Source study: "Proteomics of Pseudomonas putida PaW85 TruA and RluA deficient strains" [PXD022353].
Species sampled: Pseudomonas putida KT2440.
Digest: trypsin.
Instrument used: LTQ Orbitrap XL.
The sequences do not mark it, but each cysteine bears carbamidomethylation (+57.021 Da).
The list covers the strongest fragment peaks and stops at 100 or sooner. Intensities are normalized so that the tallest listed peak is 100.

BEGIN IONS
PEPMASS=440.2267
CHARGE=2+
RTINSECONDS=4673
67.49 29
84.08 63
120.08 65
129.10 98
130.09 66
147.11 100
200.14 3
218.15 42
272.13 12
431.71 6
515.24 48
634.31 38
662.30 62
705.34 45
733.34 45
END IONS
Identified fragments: y1 (147.11); y2 (218.15); b2 (272.13); b4 (515.24); b5 (662.30); b6 (733.34); y1-H2O (129.10); y1-NH3 (130.09); y2-H2O (200.14); a5 (634.31); a6 (705.34); parent-NH3++ (431.71); Imm-K-NH3 (84.08); Imm-F (120.08)
First choice: RDWGFAK
Est. probability: 0.95
Formula: C41H58N12O10
Theoretical neutral mass: 878.4399 Da
Error: -1.2 ppm
Share of listed intensity explained: 96%
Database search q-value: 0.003
Measured neutral mass: 878.439 Da
Order taken from the database: R1-D2, W3-G4